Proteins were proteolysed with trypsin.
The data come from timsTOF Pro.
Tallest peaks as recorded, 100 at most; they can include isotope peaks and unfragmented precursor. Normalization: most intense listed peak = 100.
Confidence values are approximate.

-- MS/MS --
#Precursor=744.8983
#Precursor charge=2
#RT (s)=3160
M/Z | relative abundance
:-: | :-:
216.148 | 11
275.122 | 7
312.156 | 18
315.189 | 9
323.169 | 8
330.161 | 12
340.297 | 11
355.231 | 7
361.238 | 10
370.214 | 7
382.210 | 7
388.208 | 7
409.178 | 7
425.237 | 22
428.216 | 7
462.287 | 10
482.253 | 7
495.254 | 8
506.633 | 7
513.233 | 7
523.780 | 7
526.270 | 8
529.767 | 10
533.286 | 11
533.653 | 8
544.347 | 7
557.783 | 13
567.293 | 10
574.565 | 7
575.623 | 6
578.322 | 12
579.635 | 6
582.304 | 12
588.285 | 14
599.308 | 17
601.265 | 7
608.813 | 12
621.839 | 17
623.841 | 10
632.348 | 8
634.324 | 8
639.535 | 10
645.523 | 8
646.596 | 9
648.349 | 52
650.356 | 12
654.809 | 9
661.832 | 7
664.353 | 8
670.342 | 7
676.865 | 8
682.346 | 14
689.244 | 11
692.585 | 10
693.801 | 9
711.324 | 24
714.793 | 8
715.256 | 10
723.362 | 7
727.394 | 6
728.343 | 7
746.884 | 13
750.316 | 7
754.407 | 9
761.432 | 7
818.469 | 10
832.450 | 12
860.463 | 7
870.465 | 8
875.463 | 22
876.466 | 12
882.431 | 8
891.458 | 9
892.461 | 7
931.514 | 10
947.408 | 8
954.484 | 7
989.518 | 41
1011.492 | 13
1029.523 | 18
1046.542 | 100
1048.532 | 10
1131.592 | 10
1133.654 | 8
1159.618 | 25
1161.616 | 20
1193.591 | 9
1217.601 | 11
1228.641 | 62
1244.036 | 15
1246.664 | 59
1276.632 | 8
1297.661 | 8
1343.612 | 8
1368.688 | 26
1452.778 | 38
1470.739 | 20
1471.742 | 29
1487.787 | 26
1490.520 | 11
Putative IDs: {"EISIGNGGIGETTLK": 0.99}
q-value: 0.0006
Peak labels: 1046.542 [y11], 1228.641 [y13-H2O], 1246.664 [y13], 648.349 [y6], 989.518 [y10], 1159.618 [y12], 711.324 [b8-NH3], 425.237 [b4-H2O], 875.463 [y9], 312.156 [b3-H2O], 1029.523 [y11-NH3], 876.466 [y9 M+1], 330.161 [b3], 361.238 [y3], 462.287 [y4], 818.469 [y8], 623.841 [y13^2+], 495.254 [y10^2+], 482.253 [b5-H2O], 728.343 [b8], 761.432 [y7], 523.780 [y11^2+]